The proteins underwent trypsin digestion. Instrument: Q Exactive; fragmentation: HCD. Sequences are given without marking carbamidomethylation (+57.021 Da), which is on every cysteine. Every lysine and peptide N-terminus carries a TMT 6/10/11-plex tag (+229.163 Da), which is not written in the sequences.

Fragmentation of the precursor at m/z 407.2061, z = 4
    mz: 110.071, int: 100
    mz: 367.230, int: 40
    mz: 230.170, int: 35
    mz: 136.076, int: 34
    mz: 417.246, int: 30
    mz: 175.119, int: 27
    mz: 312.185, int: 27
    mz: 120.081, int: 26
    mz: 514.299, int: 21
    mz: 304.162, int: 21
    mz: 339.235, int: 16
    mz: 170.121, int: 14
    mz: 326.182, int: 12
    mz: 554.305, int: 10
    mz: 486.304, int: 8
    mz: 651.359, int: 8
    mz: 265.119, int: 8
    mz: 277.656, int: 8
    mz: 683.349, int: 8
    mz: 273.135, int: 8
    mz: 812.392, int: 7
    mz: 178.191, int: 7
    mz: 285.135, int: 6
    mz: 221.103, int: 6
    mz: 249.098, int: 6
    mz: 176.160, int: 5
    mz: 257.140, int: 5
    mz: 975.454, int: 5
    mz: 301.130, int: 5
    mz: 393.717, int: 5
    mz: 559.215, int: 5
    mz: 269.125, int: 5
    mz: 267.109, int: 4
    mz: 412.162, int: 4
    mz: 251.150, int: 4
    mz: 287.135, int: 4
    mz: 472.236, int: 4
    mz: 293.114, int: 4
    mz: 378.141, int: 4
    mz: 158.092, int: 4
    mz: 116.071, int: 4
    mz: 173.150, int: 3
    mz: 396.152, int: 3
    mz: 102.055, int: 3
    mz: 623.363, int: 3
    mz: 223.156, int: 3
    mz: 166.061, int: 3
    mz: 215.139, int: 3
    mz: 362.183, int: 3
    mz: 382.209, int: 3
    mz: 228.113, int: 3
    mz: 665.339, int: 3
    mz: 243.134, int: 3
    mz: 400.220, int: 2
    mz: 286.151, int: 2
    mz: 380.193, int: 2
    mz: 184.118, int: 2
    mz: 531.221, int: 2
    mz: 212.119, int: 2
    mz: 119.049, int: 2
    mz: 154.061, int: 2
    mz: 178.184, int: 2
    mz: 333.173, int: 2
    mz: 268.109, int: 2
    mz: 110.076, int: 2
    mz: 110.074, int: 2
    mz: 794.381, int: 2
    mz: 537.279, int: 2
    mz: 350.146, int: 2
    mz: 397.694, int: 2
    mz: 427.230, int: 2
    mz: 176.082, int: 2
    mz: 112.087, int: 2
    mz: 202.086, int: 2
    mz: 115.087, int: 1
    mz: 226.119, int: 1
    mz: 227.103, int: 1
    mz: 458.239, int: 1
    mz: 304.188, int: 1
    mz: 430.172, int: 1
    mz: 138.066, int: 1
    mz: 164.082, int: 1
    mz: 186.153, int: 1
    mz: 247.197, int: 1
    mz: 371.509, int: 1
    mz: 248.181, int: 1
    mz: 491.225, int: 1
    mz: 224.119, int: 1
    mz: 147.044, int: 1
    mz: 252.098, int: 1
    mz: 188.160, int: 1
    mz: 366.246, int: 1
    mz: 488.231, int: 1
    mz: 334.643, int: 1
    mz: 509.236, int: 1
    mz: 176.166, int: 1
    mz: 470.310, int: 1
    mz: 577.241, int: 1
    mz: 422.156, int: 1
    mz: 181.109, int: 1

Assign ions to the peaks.
102.055 (immonium E) | 110.071 (immonium H) | 112.087 (immonium R-NH3) | 120.081 (immonium F) | 136.076 (immonium Y) | 158.092 (y_1-NH3) | 175.119 (y_1) | 184.118 (b_1^2+) | 215.139 (int. LE-CO) | 223.156 (int. HL-CO) | 230.170 (whole tag) | 243.134 (int. LE) | 249.098 (int. EH-H2O) | 251.150 (int. HL) | 257.140 (int. FH-CO) | 265.119 (int. YE-CO) | 267.109 (int. EH) | 273.135 (int. HY-CO) | 277.656 (y_4^2+) | 285.135 (int. FH) | 286.151 (y_2-H2O) | 287.135 (y_2-NH3) | 293.114 (int. YE) | 301.130 (int. HY) | 304.162 (y_2) | 326.182 (b_3^2+) | 333.173 (y_5-H2O^2+) | 339.235 (a_1) | 362.183 (int. EHL-H2O) | 367.230 (b_1) | 371.509 (y_8^3+) | 378.141 (int. EEH-H2O) | 380.193 (int. EHL) | 396.152 (int. EEH) | 397.694 (y_6-H2O^2+) | 400.220 (y_3-NH3) | 412.162 (int. HYE-H2O) | 417.246 (y_3) | 422.156 (int. YEE) | 430.172 (int. HYE) | 472.236 (b_5^2+) | 486.304 (a_2) | 488.231 (y_7^2+) | 509.236 (int. EEHL) | 514.299 (b_2) | 537.279 (y_4-NH3) | 554.305 (y_4) | 559.215 (int. HYEE) | 577.241 (int. FHYE) | 623.363 (a_3) | 651.359 (b_3) | 665.339 (y_5-H2O) | 683.349 (y_5) | 794.381 (y_6-H2O) | 812.392 (y_6) | 975.454 (y_7)

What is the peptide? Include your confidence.
HFHYEEHLER (almost certain)

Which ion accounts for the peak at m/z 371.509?
Peak m/z 371.509 -> y_8^3+: the last 8 residues (HYEEHLER), charge 3+.